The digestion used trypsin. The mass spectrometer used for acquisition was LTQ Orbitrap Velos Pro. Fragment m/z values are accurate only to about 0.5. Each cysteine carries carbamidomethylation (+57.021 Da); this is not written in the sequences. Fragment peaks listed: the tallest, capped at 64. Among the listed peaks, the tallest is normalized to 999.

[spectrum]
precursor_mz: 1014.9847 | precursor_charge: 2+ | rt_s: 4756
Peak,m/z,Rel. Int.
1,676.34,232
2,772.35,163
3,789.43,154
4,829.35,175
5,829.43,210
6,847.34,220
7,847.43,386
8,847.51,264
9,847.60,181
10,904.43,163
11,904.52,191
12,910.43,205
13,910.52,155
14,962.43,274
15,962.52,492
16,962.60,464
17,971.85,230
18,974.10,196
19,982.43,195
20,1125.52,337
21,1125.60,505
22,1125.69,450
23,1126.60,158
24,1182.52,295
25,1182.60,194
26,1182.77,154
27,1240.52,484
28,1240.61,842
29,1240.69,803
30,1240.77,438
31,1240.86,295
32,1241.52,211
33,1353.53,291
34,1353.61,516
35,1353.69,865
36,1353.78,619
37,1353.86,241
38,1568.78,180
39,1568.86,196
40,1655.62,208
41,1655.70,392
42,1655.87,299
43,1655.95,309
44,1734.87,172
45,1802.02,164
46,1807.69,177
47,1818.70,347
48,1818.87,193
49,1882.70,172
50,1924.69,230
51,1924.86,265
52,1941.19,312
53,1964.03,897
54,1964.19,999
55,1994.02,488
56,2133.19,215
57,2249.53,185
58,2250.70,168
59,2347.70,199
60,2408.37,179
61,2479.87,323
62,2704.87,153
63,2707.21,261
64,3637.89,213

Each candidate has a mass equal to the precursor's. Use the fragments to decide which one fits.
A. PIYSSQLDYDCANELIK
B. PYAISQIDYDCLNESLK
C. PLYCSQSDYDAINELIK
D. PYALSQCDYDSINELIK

A - PIYSSQLDYDCANELIK.

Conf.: 99%
Peaks accounted for: 676.34 b6+, 772.35 b7-NH3+, 789.43 b7+, 829.43 y7-H2O+, 847.43 y7+, 904.52 b8+, 962.52 y8+, 1125.60 y9+, 1182.52 b10+, 1240.61 y10+, 1353.69 y11+, 1568.86 y13+, 1655.70 y14+, 1818.70 y15+, 1882.70 b16+